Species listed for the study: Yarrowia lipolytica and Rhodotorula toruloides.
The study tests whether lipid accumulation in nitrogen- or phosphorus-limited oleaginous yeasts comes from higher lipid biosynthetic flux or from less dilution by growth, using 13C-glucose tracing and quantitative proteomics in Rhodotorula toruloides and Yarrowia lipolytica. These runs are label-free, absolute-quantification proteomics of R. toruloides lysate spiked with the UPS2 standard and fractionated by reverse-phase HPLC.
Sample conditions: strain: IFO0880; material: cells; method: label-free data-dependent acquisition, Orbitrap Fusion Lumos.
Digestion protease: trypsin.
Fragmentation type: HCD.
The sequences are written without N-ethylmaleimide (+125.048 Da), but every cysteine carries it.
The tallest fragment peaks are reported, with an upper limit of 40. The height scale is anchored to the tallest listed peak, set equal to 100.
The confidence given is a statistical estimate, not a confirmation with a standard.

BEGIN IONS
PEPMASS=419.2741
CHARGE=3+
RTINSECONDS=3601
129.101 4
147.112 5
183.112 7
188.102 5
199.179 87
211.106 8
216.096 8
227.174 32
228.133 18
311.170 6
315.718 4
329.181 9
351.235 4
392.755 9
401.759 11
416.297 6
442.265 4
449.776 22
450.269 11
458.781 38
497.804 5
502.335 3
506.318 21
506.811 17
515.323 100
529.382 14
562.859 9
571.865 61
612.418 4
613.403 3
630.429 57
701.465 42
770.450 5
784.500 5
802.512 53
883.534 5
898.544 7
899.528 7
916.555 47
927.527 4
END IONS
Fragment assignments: y1+ +K (147.112) | y3+ +RL (416.297) | y4+ +L (529.382) | y5+ +T (630.429) | y5++ (315.718) | y6+ +A (701.465) | y6++ (351.235) | y7+ +T (802.512) | y7++ (401.759) | y8+ +N (916.555) | y8++ (458.781) | y9++ +L (515.323) | y10++ +L (571.865) | b2+ +IL (227.174) | y1-H2O+ (129.101) | y5-H2O+ (612.418) | y5-NH3+ (613.403) | y7-H2O+ (784.500) | y7-H2O++ (392.755) | y8-H2O+ (898.544) | y8-NH3+ (899.528) | y8-H2O++ (449.776) | y8-NH3++ (450.269) | y9-H2O++ (506.318) | y9-NH3++ (506.811) | y10-H2O++ (562.859) | a2+ (199.179) | int(NT-CO) (188.102) | int(NT) (216.096) | int(LN) (228.133) | int(LNT-H2O) (311.170) | int(LNT) (329.181) | int(LLNT) (442.265)
Peptide call: ILLNTATLRLK
Confidence: confident, 99%
Other possibilities: n/a
Modified residues: none; Molecular formula: C57H106N16O15; Monoisotopic mass: 1254.8024 Da; Error: -1.5 ppm; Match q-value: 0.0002; Measured neutral mass: 1254.800 Da; Order taken from the database: R9-L10